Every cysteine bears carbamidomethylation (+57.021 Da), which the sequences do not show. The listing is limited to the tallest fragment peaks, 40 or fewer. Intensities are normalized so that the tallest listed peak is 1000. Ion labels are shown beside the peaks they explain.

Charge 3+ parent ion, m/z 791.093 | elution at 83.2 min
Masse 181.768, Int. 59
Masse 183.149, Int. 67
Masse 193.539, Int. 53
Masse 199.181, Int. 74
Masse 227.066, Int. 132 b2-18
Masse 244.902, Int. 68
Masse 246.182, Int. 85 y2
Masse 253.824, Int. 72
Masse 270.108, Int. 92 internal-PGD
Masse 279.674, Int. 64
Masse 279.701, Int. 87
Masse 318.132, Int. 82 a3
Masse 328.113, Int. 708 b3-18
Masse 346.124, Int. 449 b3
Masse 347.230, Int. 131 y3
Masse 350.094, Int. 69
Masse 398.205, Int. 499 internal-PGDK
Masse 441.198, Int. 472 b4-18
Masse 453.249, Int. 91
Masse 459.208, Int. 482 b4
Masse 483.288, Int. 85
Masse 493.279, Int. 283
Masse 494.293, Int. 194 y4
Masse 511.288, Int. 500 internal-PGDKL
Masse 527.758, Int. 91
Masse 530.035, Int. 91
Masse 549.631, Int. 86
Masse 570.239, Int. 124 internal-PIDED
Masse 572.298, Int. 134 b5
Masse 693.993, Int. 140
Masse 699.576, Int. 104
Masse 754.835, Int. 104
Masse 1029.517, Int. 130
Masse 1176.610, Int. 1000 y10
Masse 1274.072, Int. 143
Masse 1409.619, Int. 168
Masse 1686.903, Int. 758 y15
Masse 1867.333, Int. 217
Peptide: (ac)-SDTIILPGDKLPIDEDIFTVK
Confidence in the match: very likely
Modifications: acetylation on the N-terminus; Chemical formula: C108H175N23O36; Calculated monoisotopic mass: 2370.2570 Da; Explained intensity: 71%; Bond coverage: 8 of 20; Protein match: Exosome non-catalytic core subunit (CAALFM_C101160CA, A0A1D8PCE7); Position in protein: 2-22; Organism: Candida albicans; Precursor neutral mass: 2370.257 Da; Residues whose order the peaks leave open: S1-T3, P7-L11, P12-I17, V20-K21

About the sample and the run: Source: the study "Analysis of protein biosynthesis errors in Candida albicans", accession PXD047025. Sample species: Candida albicans. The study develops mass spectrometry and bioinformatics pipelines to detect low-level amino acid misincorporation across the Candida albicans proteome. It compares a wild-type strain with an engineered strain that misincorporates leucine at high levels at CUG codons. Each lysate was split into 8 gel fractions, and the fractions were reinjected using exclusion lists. Conditions of this sample: strain: T0; genotype: wild type; material: cells; medium: YPD; time: exponential phase (OD 1.0-1.5). Protein digestion was performed with trypsin. Instrument: Q Exactive.